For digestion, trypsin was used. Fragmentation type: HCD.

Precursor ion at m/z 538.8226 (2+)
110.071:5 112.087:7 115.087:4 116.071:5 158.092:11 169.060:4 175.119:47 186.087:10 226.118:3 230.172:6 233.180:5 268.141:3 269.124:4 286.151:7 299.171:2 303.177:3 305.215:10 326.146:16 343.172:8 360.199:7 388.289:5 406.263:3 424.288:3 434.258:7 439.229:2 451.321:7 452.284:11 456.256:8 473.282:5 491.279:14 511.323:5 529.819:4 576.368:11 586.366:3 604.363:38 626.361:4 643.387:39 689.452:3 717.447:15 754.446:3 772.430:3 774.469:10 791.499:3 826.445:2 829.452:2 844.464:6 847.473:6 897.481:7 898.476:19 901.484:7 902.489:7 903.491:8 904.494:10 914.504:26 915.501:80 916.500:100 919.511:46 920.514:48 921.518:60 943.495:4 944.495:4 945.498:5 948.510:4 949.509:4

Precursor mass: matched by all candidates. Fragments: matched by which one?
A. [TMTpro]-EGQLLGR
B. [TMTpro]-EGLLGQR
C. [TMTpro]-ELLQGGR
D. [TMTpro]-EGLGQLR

Chosen: B ([TMTpro]-EGLLGQR).

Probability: 99%
Assignments: 112.087 immonium R-NH3, 158.092 y1-NH3, 175.119 y1, 286.151 y2-NH3, 299.171 int(LGQ), 303.177 y2, 305.215 intact tag, 343.172 y3-NH3, 360.199 y3, 406.263 a1, 434.258 b1, 456.256 y4-NH3, 473.282 y4, 491.279 b2, 529.819 precursor-H2O++, 576.368 a3, 586.366 y5, 604.363 b3, 626.361 y6-NH3, 643.387 y6, 689.452 a4, 717.447 b4, 774.469 b5